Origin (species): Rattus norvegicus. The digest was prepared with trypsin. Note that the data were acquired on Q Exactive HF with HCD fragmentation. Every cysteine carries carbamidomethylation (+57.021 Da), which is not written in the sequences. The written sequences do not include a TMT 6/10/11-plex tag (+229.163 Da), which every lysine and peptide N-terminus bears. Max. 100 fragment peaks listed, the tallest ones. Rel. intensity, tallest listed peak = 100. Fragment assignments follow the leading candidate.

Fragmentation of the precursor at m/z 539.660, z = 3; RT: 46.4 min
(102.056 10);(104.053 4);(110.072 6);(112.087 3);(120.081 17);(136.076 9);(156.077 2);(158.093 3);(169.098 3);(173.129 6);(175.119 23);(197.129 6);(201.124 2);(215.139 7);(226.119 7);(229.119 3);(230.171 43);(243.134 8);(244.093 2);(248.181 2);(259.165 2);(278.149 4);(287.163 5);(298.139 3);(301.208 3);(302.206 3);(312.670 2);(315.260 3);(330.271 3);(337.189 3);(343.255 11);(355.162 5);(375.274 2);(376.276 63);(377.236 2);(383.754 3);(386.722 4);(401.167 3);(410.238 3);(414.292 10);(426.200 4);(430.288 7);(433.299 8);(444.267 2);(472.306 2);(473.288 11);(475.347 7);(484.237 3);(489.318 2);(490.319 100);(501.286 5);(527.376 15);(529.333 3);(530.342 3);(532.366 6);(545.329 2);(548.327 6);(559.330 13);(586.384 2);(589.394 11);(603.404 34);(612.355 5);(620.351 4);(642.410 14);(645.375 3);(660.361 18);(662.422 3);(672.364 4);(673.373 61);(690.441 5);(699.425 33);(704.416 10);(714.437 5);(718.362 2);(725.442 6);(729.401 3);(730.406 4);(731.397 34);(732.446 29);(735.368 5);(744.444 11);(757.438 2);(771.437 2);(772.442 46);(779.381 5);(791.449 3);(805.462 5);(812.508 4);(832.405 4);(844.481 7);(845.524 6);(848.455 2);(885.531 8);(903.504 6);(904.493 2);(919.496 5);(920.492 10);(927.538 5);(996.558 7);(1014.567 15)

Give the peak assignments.
mz,ion
376.276,y1
490.319,y2
603.404,y3
302.206,y3++
732.446,y4
845.524,y5
430.288,b2
559.330,b3
673.373,b4
772.442,b5
885.531,b6
1014.567,b7
472.306,y2-H2O
473.288,y2-NH3
714.437,y4-H2O
996.558,b7-H2O
645.375,a4
744.444,a5
215.139,internal LE-CO
243.134,internal LE
244.093,internal EN
102.056,imm(E)
230.171,tag ion

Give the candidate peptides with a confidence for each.
  SLENVLEINK - high